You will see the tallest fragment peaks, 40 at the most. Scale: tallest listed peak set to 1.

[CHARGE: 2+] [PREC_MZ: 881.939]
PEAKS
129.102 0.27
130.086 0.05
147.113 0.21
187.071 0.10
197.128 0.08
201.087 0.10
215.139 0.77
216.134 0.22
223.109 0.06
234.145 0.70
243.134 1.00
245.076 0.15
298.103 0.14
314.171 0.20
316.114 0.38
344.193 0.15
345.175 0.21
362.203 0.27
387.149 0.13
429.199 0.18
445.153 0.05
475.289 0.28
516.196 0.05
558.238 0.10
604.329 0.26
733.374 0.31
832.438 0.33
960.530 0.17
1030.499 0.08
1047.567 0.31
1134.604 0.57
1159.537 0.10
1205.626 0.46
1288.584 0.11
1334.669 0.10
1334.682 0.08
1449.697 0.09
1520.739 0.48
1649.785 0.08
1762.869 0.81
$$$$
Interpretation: LEADEASSKVEELQSK, very strong, 99%
Mods: none | Theoretical neutral mass: 1761.8632 Da | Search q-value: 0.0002 | Organism: Verticillium dahliae | Precursor neutral mass: 1761.863 Da
Interpreted peaks:
ion	m/z
y1-H2O	129.10
y1-NH3	130.09
y1	147.11
int(AD)	187.07
int(EA)	201.09
a2	215.14
y2-H2O	216.13
y2	234.15
b2	243.13
int(DE)	245.08
int(EAD-H2O)	298.10
b3	314.17
int(EAD)	316.11
y3-H2O	344.19
y3-NH3	345.18
y3	362.20
int(ADEA)	387.15
b4	429.20
int(EADE)	445.15
y4	475.29
b5	558.24
y5	604.33
y6	733.37
y7	832.44
y8	960.53
b10	1030.50
y9	1047.57
y10	1134.60
b11	1159.54
y11	1205.63
b12	1288.58
y12	1334.68
y13	1449.70
y14	1520.74
y15	1649.79
p	1762.87

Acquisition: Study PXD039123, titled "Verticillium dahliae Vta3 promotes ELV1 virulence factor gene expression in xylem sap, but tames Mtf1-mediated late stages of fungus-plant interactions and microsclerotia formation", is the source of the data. organism=Verticillium dahliae JR2. The sample: strain: JR2; material: mycelium; medium: potato dextrose medium; time: 5 days growth; extract: GFP-Trap pull-down eluate. Digestion of the proteins employed trypsin. Mass spectrometer used: Q Exactive HF. The software merged each recognised isotope cluster into one peak at charge 1.